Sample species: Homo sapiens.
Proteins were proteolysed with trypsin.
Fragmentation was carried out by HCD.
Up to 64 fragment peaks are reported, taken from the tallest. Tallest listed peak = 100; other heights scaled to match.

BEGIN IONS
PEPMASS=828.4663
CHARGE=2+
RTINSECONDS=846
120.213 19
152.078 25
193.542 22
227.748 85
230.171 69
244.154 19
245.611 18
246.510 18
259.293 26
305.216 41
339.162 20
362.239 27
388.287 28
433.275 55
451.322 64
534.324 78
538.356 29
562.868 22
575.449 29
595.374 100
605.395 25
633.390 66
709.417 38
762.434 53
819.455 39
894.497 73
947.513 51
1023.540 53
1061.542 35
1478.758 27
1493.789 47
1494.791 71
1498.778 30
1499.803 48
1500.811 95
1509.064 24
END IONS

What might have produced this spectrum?
[TMTpro]-GATVEGQNGSK[TMTpro] - almost certain

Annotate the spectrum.
451.322 y1 | 538.356 y2 | 595.374 y3 | 709.417 y4 | 894.497 y6 | 1023.540 y7 | 362.239 b1 | 433.275 b2 | 534.324 b3 | 633.390 b4 | 762.434 b5 | 819.455 b6 | 947.513 b7 | 605.395 a4 | 305.216 tag ion

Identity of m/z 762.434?
m/z 762.434 is assigned as b5, that is, the first 5 residues (GATVE), charge 1+.

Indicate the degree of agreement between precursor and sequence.
That is an error of +2.7 ppm, since the calculated m/z is 828.4640.

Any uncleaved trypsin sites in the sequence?
None.